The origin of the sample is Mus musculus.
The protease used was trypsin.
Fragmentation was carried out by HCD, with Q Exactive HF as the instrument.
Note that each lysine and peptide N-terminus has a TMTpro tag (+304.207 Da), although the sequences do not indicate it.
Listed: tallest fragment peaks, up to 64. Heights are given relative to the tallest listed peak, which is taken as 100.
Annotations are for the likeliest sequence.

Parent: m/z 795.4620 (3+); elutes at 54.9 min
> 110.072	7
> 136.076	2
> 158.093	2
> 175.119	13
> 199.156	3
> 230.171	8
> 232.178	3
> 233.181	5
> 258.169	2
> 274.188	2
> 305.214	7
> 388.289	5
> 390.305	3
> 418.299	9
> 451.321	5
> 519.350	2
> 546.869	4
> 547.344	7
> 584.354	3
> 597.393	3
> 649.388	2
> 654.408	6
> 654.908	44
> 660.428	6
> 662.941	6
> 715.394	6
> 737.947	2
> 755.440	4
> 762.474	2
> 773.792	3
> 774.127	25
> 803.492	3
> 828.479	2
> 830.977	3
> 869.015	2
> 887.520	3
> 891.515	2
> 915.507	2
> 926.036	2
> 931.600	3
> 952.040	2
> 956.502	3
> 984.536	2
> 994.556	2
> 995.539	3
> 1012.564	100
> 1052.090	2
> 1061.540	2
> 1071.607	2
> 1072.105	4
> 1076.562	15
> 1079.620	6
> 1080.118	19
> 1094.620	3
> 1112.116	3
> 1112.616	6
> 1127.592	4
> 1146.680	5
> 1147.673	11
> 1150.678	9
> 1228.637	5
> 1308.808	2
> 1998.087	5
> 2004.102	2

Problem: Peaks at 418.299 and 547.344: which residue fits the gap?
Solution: A residue mass of 129.043, that of glutamate (E), matches the observed gap of 129.045.

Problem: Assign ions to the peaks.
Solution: y(1) (175.119), y(2) (274.188), y(10) (1076.562), b(1) (418.299), b(2) (547.344), b(3) (660.428), b(4)(2+) (546.869), b(5)(2+) (597.393), b(6) (1308.808), b(6)(2+) (654.908), b(9)(2+) (803.492), b(10)(2+) (869.015), b(12)(2+) (926.036), b(13) (1998.087), y(1)-NH3 (158.093), y(6)-CH4SO (584.354), y(7)-CH4SO (715.394), y(8)-CH4SO (828.479), y(9)-CH4SO (915.507), y(10)-CH4SO (1012.564), y(11)-CH4SO (1127.592), y(12)-CH4SO (1228.637), b(8)-H2O(2+) (737.947), a(1) (390.305), a(2) (519.350), prec-CH4SO(3+) (774.127), int KTD (649.388), int IKTD (762.474), whole tag (305.214)

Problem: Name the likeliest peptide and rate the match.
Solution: LEIKTDPSIMGGM(ox)IVR (90%) or LEIKTDPSIM(ox)GGMIVR (5%)
Positional isomers that this scan does not fully resolve.

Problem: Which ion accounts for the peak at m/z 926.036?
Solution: m/z 926.036 corresponds to b(12)(2+), i.e. the first 12 residues (LEIKTDPSIMGG), charge 2+.

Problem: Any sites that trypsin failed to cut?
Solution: Count: 1. Location: after K4.

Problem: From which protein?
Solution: ATP synthase peripheral stalk subunit OSCP, mitochondrial (Atp5po, Q9DB20), residues 173 to 188.